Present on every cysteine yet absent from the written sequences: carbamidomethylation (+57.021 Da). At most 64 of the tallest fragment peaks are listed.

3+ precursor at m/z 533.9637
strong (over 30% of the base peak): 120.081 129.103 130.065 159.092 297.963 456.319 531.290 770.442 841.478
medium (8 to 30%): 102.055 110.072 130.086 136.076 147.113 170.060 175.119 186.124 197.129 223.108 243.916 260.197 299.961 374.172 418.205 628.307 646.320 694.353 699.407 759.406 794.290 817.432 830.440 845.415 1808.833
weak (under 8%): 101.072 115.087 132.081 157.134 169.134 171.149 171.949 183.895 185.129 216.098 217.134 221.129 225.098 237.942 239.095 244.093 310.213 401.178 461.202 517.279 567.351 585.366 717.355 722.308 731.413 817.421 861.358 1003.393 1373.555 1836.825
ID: GKSPFELAANEPVLK [0.99]
Modifications: none
Error: +1.5 ppm
Explained intensity: 43%
Bonds covered: 10 of 14
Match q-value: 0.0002
Species: Trypanosoma brucei
Assignments:
y1-H2O	129.10
immonium F	120.08
y7	770.44
y4	456.32
y8	841.48
y6	699.41
b6	646.32
b7	759.41
y2	260.20
b6-H2O	628.31
y1	147.11
immonium E	102.06
b2	186.12
int(PFE)	374.17
y1-NH3	130.09
b8	830.44
int(SPFE)	461.20
y5-H2O	567.35
y5	585.37
int(PVL)	310.21
b5	517.28
a7	731.41

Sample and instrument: Organism: Trypanosoma brucei. Experimental condition: material: cells; time: bloodstream form. enzyme=trypsin. Mass spectrometer: Q Exactive. The software merged each recognised isotope cluster into one peak at charge 1.